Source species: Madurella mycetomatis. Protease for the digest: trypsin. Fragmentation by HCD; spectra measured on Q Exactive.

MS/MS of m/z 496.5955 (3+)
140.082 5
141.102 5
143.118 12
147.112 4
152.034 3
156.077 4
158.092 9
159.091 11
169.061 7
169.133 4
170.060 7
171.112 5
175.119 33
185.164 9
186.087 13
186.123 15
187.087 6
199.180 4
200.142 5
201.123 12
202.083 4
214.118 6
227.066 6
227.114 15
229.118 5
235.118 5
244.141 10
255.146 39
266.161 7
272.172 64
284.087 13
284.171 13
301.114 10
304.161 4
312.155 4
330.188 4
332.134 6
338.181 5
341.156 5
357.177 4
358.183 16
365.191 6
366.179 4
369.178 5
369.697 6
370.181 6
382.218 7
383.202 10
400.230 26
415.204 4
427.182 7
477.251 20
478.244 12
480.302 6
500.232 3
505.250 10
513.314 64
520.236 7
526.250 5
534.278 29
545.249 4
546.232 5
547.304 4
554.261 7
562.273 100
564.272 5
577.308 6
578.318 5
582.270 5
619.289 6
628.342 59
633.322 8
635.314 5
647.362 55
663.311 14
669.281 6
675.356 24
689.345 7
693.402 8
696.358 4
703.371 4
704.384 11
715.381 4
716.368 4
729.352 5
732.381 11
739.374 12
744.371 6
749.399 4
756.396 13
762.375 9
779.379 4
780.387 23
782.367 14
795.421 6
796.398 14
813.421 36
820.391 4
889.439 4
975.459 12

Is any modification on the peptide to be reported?
Modifications to report: none.

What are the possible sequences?
- SRNFGIGQDIQPR - very strong

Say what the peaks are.
562.273 [b5], 272.172 [y2], 513.314 [y4], 628.342 [y5], 647.362 [a6], 255.146 [y2-NH3], 813.421 [y7], 175.119 [y1], 534.278 [a5], 400.230 [y3], 675.356 [b6], 358.183 [b3], 227.114 [b2-NH3], 796.398 [y7-NH3], 186.087 [internal-GQ], 756.396 [y6], 143.118 [internal-GI-CO], 739.374 [y6-NH3], 201.123 [internal-DI-CO], 975.459 [b9], 732.381 [b7], 704.384 [a7], 301.114 [internal-GQD], 505.250 [b4], 244.141 [b2], 383.202 [y3-NH3], 158.092 [y1-NH3], 382.218 [y3-H2O], 369.697 [y6-H2O 2+], 341.156 [b3-NH3], 171.112 [internal-GI], 338.181 [b6 2+], 229.118 [internal-DI], 545.249 [b5-NH3], 330.188 [a3], 357.177 [internal-QDI]